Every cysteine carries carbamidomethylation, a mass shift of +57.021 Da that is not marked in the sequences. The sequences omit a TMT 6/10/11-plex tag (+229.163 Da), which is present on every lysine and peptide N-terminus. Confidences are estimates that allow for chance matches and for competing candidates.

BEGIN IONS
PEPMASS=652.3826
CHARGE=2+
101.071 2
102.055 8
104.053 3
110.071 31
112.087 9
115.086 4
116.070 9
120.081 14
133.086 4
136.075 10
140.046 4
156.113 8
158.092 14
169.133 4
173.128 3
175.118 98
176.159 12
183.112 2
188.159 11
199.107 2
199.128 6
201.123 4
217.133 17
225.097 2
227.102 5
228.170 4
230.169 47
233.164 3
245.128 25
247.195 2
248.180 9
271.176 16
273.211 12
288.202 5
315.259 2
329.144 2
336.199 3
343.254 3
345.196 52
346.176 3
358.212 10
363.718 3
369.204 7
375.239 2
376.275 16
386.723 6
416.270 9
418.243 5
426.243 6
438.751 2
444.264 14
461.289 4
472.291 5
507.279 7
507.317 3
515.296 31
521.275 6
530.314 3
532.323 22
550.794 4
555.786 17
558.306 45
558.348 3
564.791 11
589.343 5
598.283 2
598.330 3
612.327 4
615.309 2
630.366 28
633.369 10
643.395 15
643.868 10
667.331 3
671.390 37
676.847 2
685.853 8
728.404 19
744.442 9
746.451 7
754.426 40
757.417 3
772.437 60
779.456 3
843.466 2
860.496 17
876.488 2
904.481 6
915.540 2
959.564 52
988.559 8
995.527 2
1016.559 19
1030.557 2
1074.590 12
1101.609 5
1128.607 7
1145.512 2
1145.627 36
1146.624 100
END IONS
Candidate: DVNLTPFLR (99%)
Chemical formula: C57[13C]4H99N14[15N]O16
Monoisotopic mass: 1302.7499 Da
Precursor mass error: +0.6 ppm
Matched intensity: 58%
Backbone bonds with an ion: 7 of 8
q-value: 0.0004
Protein: 26S proteasome non-ATPase regulatory subunit 9 (NEMVEDRAFT_v1g183435, A7RYI6)
Protein positions: 108-116
Taxon: Nematostella vectensis
Precursor neutral mass: 1302.751 Da
Order not shown by the fragments: P6-F7
Interpreted peaks: 175.118: y1, 288.202: y2, 532.323: y4, 633.369: y5, 746.451: y6, 860.496: y7, 959.564: y8, 345.196: b1, 444.264: b2, 558.306: b3, 671.390: b4, 772.437: b5, 1016.559: b7, 158.092: y1-NH3, 271.176: y2-NH3, 418.243: y3-NH3, 515.296: y4-NH3, 843.466: y7-NH3, 754.426: b5-H2O, 416.270: a2, 530.314: a3, 643.395: a4, 744.442: a5, 988.559: a7, 643.868: precursor-NH3 2+, 199.107: TP internal, 217.133: PF-CO internal, 245.128: PF internal, 346.176: TPF internal, 358.212: PFL internal, 112.087: immonium R-NH3, 120.081: immonium F, 230.169: cleaved tag

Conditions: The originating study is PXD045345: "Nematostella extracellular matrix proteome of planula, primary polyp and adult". The specimen is from Nematostella vectensis. Experimental condition: material: decellularized mesoglea (extracellular matrix). The protease used was trypsin. Acquired on Q Exactive.